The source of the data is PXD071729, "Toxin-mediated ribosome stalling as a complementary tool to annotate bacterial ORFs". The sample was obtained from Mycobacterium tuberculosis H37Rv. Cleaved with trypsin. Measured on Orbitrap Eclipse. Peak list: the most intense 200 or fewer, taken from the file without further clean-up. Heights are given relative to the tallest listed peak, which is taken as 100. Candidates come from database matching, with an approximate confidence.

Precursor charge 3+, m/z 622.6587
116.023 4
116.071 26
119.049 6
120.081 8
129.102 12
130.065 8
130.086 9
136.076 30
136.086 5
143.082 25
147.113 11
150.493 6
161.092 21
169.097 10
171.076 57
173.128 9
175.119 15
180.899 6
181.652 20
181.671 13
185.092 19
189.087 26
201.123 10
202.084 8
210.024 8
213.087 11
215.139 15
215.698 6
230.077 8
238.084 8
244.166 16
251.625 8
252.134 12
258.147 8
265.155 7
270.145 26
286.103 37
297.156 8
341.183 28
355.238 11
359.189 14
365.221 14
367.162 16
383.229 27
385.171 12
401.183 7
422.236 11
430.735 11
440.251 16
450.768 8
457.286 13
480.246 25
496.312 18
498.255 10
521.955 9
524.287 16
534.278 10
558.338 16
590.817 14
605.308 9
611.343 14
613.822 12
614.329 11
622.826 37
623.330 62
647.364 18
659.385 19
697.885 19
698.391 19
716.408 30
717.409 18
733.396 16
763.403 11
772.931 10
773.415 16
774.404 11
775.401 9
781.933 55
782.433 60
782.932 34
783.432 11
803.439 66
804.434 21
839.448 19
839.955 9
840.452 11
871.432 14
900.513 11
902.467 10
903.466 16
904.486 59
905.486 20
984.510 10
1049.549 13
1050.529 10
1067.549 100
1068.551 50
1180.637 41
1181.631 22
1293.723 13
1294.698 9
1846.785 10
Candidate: STDPATLIYTSGTTGRPK, probability 0.99
Modified residues: none | Chemical formula: C80H132N22O29 | Theoretical neutral mass: 1864.9531 Da | Explained intensity: 62% | Bonds covered: 14 of 17 | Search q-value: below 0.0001 | From protein: Long-chain-fatty-acid--CoA ligase FadD15 (fadD15, O53521) | Residues: 180-197 | Species: Mycobacterium tuberculosis | Observed mass: 1864.954 Da | Stretches of unproven order: S1-T2, P4-A5, G15-R16
Interpreted peaks: 129.10 y1-H2O, 130.09 y1-NH3, 136.08 immonium Y, 147.11 y1, 161.09 a2, 169.10 int. PA, 171.08 b2-H2O, 185.09 int. DP-CO, 189.09 b2, 213.09 int. DP, 215.14 int. TL, 244.17 y2, 252.13 int. PAT-H2O, 270.15 int. PAT, 286.10 b3-H2O, 383.23 int. PATL, 385.17 int. TDPA, 457.29 y4, 496.31 int. PATLI, 534.28 y10++, 558.34 y5, 590.82 y11++, 647.36 y12++, 659.39 y6, 697.89 y13++, 698.39 y13++ isotope, 716.41 y7, 717.41 y7 isotope, 772.93 y15-H2O++, 773.42 y15-NH3++, 781.93 y15++, 782.43 y15++ isotope, 782.93 y15++ 2nd isotope, 783.43 y15++ 3rd isotope, 803.44 y8, 839.45 y16++, 839.96 y16++ isotope, 840.45 y16++ 2nd isotope, 904.49 y9, 905.49 y9 isotope, 1049.55 y10-H2O, 1050.53 y10-NH3, 1067.55 y10, 1068.55 y10 isotope, 1180.64 y11, 1181.63 y11 isotope, 1293.72 y12